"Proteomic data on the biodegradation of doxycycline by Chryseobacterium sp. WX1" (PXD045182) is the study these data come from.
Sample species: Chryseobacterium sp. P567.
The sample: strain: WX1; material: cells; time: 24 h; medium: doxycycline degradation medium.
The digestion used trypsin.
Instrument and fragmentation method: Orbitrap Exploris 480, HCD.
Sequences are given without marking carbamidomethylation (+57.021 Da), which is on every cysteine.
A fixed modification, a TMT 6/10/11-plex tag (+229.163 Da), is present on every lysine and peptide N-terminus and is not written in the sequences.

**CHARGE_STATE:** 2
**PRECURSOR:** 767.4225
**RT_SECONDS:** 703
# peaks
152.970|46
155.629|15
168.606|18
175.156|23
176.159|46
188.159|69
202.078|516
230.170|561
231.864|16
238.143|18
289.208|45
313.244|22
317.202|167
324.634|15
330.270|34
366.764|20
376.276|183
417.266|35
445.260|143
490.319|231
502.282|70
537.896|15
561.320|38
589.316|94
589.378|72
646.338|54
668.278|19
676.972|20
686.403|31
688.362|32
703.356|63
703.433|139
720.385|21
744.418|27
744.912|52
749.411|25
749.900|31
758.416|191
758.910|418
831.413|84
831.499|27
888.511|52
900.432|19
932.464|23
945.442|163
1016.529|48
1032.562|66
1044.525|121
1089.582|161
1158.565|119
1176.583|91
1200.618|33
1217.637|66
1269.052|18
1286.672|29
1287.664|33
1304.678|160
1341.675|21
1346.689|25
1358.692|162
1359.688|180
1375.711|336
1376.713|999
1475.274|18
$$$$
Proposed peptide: SQGSGGQNVNK
P(correct): 0.99
Other contenders: none found
Formula: C57[13C]8H110N18[15N]2O22 | Theoretical neutral mass: 1532.8313 Da | Error: -0.5 ppm | Cleavages seen: 9 of 10 | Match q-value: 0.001 | Order not shown by the fragments: N8-V9
Peak assignments:
230.170: tag ion
289.208: a1
317.202: b1
376.276: y1
417.266: a2
445.260: b2
490.319: y2
502.282: b3
561.320: a4
589.316: b4
646.338: b5
686.403: y4-17
703.356: b6
703.433: y4
758.416: p-18^2
758.910: p-17^2
831.413: b7
888.511: y6
1016.529: a9
1032.562: y8
1044.525: b9
1089.582: y9
1158.565: b10
1200.618: y10-17
1217.637: y10